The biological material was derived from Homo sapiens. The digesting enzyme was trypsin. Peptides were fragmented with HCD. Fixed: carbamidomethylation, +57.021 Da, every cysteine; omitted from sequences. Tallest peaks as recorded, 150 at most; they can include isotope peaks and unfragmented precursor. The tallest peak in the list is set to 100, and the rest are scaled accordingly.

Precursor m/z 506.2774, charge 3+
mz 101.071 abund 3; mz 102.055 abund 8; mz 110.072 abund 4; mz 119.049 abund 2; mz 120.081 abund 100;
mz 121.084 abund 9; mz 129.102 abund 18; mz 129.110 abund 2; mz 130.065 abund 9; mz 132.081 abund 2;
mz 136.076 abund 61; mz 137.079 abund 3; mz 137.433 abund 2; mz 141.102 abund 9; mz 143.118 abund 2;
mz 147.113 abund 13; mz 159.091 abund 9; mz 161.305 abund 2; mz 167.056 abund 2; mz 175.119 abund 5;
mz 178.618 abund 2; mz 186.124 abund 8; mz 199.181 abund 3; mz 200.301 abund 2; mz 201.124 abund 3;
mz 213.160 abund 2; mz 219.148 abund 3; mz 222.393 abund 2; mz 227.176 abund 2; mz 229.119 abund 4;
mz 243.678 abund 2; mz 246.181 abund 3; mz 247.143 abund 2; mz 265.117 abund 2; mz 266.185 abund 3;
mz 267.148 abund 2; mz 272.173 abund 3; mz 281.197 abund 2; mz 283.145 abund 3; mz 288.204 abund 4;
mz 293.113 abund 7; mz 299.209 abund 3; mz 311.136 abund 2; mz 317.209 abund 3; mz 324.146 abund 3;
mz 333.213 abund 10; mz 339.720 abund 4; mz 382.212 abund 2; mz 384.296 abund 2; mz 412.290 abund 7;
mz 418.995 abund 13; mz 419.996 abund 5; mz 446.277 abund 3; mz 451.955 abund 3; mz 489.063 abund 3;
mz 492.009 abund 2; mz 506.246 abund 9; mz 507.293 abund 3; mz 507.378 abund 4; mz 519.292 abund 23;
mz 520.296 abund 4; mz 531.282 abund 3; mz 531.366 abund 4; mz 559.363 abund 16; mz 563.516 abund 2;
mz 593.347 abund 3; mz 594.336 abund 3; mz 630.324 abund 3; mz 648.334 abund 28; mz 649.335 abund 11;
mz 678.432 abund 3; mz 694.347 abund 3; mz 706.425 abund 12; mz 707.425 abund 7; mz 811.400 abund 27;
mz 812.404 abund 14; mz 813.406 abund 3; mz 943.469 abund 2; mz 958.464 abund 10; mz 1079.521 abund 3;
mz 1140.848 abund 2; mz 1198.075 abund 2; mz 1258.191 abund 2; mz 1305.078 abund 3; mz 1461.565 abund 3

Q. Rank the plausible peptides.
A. GKLIFFYEWSVK
Assignment confidence: 0.99

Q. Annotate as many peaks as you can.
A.
y1 147.113
y2 246.181
y3 333.213
y4 519.292
y5 648.334
y6 811.400
y7 958.464
b2 186.124
b3 299.209
b4 412.290
b5 559.363
b6 706.425
y1-H2O 129.102
y5-H2O 630.324
b3-H2O 281.197
b3-H2O²⁺ 141.102
a4 384.296
a5 531.366
a6 678.432
LI-CO internal 199.181
LI internal 227.176
YE-CO internal 265.117
FY-CO internal 283.145
YE internal 293.113
FY internal 311.136
E immonium 102.055
F immonium 120.081
Y immonium 136.076
W immonium 159.091
F immonium isotope 121.084
Y immonium isotope 137.079
y4 isotope 520.296
y5 isotope 649.335
b6 isotope 707.425
y6 isotope 812.404
y6 2nd isotope 813.406

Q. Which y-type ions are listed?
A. y1, y2, y3, y4, y5, y6 and y7.

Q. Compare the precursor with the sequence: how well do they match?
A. The error is -1.5 ppm, given a calculated m/z of 506.2781.

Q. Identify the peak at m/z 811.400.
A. m/z 811.400 is y6: the last 6 residues (YEWSVK), charge 1+.

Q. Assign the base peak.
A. What appears at m/z 120.081 is F immonium, namely the immonium ion of phenylalanine.